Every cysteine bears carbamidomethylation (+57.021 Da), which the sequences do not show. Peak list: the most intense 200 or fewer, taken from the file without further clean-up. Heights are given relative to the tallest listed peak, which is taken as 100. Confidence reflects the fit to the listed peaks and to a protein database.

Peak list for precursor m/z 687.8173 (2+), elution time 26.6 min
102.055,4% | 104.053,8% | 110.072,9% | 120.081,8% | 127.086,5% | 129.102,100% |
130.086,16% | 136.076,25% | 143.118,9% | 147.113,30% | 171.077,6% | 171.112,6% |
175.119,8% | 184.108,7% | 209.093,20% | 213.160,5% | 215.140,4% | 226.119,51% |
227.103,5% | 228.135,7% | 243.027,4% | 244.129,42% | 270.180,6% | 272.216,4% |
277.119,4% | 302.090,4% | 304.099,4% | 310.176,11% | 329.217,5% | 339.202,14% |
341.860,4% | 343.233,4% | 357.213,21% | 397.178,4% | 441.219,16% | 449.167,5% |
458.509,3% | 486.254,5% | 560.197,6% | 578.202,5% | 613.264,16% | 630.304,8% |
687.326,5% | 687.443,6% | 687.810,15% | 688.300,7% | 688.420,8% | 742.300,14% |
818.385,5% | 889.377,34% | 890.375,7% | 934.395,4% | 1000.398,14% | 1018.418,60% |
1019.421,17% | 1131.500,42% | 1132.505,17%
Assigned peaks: 129.10 [y1-18] | 1018.42 [y8] | 226.12 [b2-18] | 244.13 [b2] | 1131.50 [y9] | 889.38 [y7] | 147.11 [y1] | 136.08 [immonium Y] | 357.21 [b3] | 1132.51 [y9 iso1] | 1019.42 [y8 iso1] | 613.26 [y5] | 441.22 [y3] | 130.09 [y1-17] | 339.20 [b3-18] | 310.18 [y2] | 120.08 [immonium F] | 104.05 [immonium M] | 630.30 [y10^2] | 890.38 [y7 iso1] | 449.17 [int. FEGD] | 486.25 [b4] | 227.10 [b2-17] | 329.22 [a3] | 102.06 [immonium E] | 277.12 [int. EF] | 304.10 [int. GDM]
Hits:
- DKIEFEGDMYK - 0.99
Mods: none | Precursor error: +2.0 ppm | Share of listed intensity explained: 73% | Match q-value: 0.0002 | Protein match: Endosialidase (ANACAC_02762, B0MGP3) | Residues: 30-40 | Protein's organism: Anaerostipes caccae | Neutral mass: 1373.620 Da

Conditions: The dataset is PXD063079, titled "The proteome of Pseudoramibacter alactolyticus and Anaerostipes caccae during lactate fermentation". Species in the dataset: Anaerostipes caccae and Pseudoramibacter alactolyticus. Experimental condition: material: cells; time: mid-exponential phase. The peptides come from proteins digested with trypsin. Fragment spectra were generated by HCD and measured on Q Exactive.